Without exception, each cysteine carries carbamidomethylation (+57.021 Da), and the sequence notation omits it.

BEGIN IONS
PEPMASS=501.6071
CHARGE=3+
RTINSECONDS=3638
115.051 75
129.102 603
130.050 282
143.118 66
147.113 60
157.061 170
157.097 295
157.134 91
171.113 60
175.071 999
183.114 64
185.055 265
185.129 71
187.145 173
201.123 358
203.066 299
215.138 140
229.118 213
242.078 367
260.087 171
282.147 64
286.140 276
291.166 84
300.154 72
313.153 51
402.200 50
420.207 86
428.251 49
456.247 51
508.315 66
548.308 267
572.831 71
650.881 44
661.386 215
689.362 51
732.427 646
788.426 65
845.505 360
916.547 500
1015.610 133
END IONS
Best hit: DSGVEVAIALKEGSK [0.99]
Formula: C64H111N17O24 | Monoisotopic mass: 1501.7988 Da | Error: +0.5 ppm | Matched intensity: 86% | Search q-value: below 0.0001 | Protein match: Ketol-acid reductoisomerase (ilvC, A0ACD4B1R5) | Residues: 39-53 | Neutral mass: 1501.799 Da
Fragment annotation: 129.102: y1-18 | 143.118: VA-28 internal | 147.113: y1 | 157.097: GV internal | 157.134: AI-28 internal | 171.113: VA internal | 175.071: a2 | 185.055: b2-18 | 185.129: AI internal | 201.123: VE-28 internal | 203.066: b2 | 229.118: VE internal | 242.078: b3-18 | 260.087: b3 | 282.147: EVA-18 internal | 286.140: GVE internal | 291.166: y3 | 300.154: EVA internal | 402.200: y4-18 | 420.207: y4 | 428.251: LKEG internal | 508.315: y10(2+) | 548.308: y5 | 572.831: y11(2+) | 650.881: y13(2+) | 661.386: y6 | 732.427: y7 | 845.505: y8 | 916.547: y9 | 1015.610: y10

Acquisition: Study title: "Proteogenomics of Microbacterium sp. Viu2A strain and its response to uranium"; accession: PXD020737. Organism of origin: Microbacterium sp. Experimental condition: strain: Viu2A. Digestion of the proteins employed trypsin. Source instrument: Q Exactive HF.